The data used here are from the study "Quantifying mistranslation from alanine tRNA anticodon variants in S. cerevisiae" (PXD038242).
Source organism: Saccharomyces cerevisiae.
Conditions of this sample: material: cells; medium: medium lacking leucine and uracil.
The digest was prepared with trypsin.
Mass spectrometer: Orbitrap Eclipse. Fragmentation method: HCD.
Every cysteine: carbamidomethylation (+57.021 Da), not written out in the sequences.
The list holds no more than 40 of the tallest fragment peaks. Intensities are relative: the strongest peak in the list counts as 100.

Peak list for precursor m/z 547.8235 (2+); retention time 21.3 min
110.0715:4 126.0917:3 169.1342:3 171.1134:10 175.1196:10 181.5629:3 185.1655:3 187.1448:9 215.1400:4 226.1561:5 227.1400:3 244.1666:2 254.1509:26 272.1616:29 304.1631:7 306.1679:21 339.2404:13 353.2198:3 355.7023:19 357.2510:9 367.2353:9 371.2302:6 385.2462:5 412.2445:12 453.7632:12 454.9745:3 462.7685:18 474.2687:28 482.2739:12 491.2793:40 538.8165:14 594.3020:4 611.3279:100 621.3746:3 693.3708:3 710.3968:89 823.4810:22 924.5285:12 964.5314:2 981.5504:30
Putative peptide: IGTIVHK(ac)ER
Assignment confidence: firm
Precursor error: +7.4 ppm
Share of listed intensity explained: 94%
Bonds covered: 8 of 8
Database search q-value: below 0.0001
From protein: Small ribosomal subunit protein eS4B (RPS4B, P0CX36)
Location: 192-200
Order taken from the database: none
Interpreted peaks:
y1: 175.1196
y2: 304.1631
y3: 474.2687
y4: 611.3279
y4(2+): 306.1679
y5: 710.3968
y5(2+): 355.7023
y6: 823.4810
y6(2+): 412.2445
y7: 924.5285
y7(2+): 462.7685
y8: 981.5504
y8(2+): 491.2793
b2: 171.1134
b3: 272.1616
b4: 385.2462
b6: 621.3746
y4-NH3: 594.3020
y5-NH3: 693.3708
y7-H2O(2+): 453.7632
y8-NH3: 964.5314
y8-H2O(2+): 482.2739
b3-H2O: 254.1509
b4-H2O: 367.2353
a3: 244.1666
a4: 357.2510
precursor-H2O(2+): 538.8165
int TI-CO: 187.1448
int TI: 215.1400
int GTIV: 371.2302
immonium H: 110.0715
immonium K(ac)-NH3: 126.0917